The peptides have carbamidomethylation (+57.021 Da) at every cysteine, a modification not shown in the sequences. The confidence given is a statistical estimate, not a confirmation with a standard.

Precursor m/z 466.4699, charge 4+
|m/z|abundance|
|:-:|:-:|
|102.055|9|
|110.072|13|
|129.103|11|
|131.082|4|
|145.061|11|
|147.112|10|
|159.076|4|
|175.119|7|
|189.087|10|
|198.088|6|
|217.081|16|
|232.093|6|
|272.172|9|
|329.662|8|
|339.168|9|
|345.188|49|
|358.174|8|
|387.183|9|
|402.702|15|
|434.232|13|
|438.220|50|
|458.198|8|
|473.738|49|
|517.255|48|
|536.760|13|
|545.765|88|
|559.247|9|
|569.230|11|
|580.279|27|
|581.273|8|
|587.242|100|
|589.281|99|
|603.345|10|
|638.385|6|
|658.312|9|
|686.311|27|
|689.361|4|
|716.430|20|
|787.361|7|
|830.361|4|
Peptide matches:
#1 ERDGEVSGSAADSSSRPR	confident, 99%
Bond coverage: 11 of 17; Protein: Serine/threonine-protein kinase ROP18 (ROP18, Q2PAY2); Residues: 127-144; Measured neutral mass: 1861.850 Da
Marked peaks: a1 (102.055), int SA-CO (131.082), int SG (145.061), int SA (159.076), y1 (175.119), int SGS (232.093), y2 (272.172), y6++ (345.188), y7++ (402.702), y8++ (438.220), b4 (458.198), y9++ (473.738), y10++ (517.255), y11-H2O++ (536.760), y11++ (545.765), a5 (559.247), b5-H2O (569.230), y12-H2O++ (580.279), b5 (587.242), y12++ (589.281), a6 (658.312), b6 (686.311), b8 (830.361)

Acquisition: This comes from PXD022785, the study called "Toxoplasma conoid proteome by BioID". The material is from Toxoplasma gondii RH. Sample details: strain: RH Δku80 TATi; material: tachyzoites; treatment: biotin; dose: 150 µM; time: 24 h; medium: ED1 medium in human foreskin fibroblasts; extract: streptavidin pulldown. The digest was prepared with trypsin. For these measurements the instrument was Q Exactive.